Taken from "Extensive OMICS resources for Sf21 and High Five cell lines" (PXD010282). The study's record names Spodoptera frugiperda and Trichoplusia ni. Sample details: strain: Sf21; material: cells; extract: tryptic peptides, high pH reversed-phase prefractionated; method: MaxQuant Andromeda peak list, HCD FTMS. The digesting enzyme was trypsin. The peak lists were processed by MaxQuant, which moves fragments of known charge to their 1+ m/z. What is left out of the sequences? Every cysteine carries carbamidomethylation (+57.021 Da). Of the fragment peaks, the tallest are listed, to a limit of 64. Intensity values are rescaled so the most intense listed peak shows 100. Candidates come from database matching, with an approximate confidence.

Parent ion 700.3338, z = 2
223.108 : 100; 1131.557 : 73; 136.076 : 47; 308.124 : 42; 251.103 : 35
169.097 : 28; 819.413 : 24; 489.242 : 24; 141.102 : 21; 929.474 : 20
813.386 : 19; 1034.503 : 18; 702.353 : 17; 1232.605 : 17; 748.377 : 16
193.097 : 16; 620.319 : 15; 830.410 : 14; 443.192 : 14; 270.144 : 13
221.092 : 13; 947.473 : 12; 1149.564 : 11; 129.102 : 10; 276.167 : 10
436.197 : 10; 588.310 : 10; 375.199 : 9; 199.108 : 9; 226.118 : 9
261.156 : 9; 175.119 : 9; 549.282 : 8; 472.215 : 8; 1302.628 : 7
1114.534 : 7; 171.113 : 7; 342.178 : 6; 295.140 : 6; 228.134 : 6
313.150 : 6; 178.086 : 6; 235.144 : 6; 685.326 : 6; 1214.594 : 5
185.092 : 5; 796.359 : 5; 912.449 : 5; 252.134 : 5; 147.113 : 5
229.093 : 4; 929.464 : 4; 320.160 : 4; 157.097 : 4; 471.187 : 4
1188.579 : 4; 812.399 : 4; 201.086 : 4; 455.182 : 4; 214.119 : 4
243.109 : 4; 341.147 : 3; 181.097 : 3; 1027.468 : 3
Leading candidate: SYGYVQNVNNNK, 0.99
Theoretical neutral mass: 1398.6528 Da | Mass error: +0.2 ppm | Share of listed intensity explained: 54% | Backbone bonds with an ion: 10 of 11 | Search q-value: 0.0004 | From protein: Clavesin-1-like (LOC118273547, A0A9R0DAU9) | Organism: Spodoptera frugiperda | Precursor neutral mass: 1398.653 Da | Peptide ends: one end was not made by the enzyme | Order not shown by the fragments: S1-Y2
Fragment ions:
223.108 : 100 (a2); 1131.557 : 73 (n/a); 136.076 : 47 (imm. Y); 308.124 : 42 (b3); 251.103 : 35 (b2)
169.097 : 28 (n/a); 819.413 : 24 (n/a); 489.242 : 24 (y4); 141.102 : 21 (n/a); 929.474 : 20 (y8)
813.386 : 19 (y7-17); 1034.503 : 18 (n/a); 702.353 : 17 (y6); 1232.605 : 17 (n/a); 748.377 : 16 (n/a)
193.097 : 16 (internal YG-28); 620.319 : 15 (n/a); 830.410 : 14 (y7); 443.192 : 14 (a4); 270.144 : 13 (n/a)
221.092 : 13 (internal YG); 947.473 : 12 (n/a); 1149.564 : 11 (y10); 129.102 : 10 (y1-18); 276.167 : 10 (n/a)
436.197 : 10 (n/a); 588.310 : 10 (y5); 375.199 : 9 (y3); 199.108 : 9 (n/a); 226.118 : 9 (n/a)
261.156 : 9 (y2); 175.119 : 9 (n/a); 549.282 : 8 (n/a); 472.215 : 8 (y4-17); 1302.628 : 7 (n/a)
1114.534 : 7 (n/a); 171.113 : 7 (n/a); 342.178 : 6 (internal VQN); 295.140 : 6 (n/a); 228.134 : 6 (internal VQ)
313.150 : 6 (n/a); 178.086 : 6 (n/a); 235.144 : 6 (n/a); 685.326 : 6 (y6-17); 1214.594 : 5 (n/a)
185.092 : 5 (n/a); 796.359 : 5 (n/a); 912.449 : 5 (y8-17); 252.134 : 5 (n/a); 147.113 : 5 (y1)
229.093 : 4 (internal NN); 929.464 : 4 (n/a); 320.160 : 4 (internal GYV); 157.097 : 4 (n/a); 471.187 : 4 (b4)
1188.579 : 4 (n/a); 812.399 : 4 (n/a); 201.086 : 4 (n/a); 455.182 : 4 (n/a); 214.119 : 4 (internal NV)
243.109 : 4 (internal QN); 341.147 : 3 (n/a); 181.097 : 3 (n/a); 1027.468 : 3 (n/a)